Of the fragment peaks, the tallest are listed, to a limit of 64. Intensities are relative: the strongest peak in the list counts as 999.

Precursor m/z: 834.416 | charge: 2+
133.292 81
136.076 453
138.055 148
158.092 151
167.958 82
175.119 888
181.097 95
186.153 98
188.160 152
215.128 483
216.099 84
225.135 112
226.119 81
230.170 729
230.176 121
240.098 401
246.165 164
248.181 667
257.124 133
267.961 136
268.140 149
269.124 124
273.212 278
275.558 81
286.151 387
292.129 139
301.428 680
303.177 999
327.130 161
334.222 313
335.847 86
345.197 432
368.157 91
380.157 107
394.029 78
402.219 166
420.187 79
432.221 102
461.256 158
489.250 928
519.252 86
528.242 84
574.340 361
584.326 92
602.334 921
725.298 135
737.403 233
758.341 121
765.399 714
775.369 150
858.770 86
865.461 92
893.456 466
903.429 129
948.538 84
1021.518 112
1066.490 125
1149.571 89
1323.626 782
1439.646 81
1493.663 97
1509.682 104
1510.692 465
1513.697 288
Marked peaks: 175.12 y1 +R | 303.18 y2 +Q | 432.22 y3 +E | 519.25 y4 +S | 775.37 y6 +QQ | 903.43 y7 +Q | 1066.49 y8 +Y | 1323.63 y11 +GSL | 345.20 b1 +(tmt)-D | 402.22 b2 +G | 489.25 b3 +S | 602.33 b4 +L | 765.40 b5 +Y | 893.46 b6 +Q | 1021.52 b7 +Q | 1149.57 b8 +Q | 158.09 y1-NH3 | 286.15 y2-NH3 | 758.34 y6-NH3 | 584.33 b4-H2O | 461.26 a3 | 574.34 a4 | 737.40 a5 | 865.46 a6 | 216.10 internal QS | 257.12 internal QQ | 292.13 internal YQ | 420.19 internal YQQ | 136.08 imm(Y) | 230.17 whole tag
Suggested sequence: (tmt)-DGSLYQQQSEQR (prob. 99%)
PTMs: a TMT 6/10/11-plex tag on the N-terminus
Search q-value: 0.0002
Protein match: Mitogen-activated protein kinase kinase kinase kinase 3 (Map4k3, Q99JP0)
Position in protein: 505-516
Taxon: Mus musculus
Measured neutral mass: 1666.817 Da
Residues the ladder does not order: none

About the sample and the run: The sample was sourced from Mus musculus. Recorded for this sample: run type: fraction series; material: hippocampus; time: 12 months of age; extract: RIPA-insoluble fraction (8 M urea, 2% SDS); tmt mix: wild type and N40K transgenic; fraction: 25. Proteolytic enzyme: trypsin. MS2 spectra: HCD, acquired on Q Exactive HF.